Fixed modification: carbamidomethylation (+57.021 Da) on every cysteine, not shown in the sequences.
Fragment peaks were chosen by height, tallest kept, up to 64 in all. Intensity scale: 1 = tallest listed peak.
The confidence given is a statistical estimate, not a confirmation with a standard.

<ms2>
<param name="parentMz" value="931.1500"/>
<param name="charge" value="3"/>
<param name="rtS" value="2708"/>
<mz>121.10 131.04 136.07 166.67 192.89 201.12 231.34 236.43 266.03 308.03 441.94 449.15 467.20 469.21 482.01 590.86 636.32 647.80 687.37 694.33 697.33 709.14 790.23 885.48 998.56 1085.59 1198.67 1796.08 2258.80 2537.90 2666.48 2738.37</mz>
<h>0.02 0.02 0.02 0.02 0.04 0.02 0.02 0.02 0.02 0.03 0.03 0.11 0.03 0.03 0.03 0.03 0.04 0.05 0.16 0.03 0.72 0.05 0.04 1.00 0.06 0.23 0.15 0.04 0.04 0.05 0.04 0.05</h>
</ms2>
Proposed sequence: VTPPPGSGPQNQYGNVLSLPTPTSGLGR
Assignment confidence: 90%
Not ruled out: n/a
Modifications: none
Calculated monoisotopic mass: 2790.4301 Da
Share of listed intensity explained: 51%
Bonds covered: 6 of 27
Residues whose order the peaks leave open: V1-T2, P3-V16, P20-T21, P22-R28
Annotated peaks:
y7 687.37
y9 885.48
y10 998.56
y11 1085.59
y12 1198.67
b2 201.12
immonium Y 136.07

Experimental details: Material from Homo sapiens was analysed. Proteolytic enzyme: trypsin. Fragmentation type: HCD.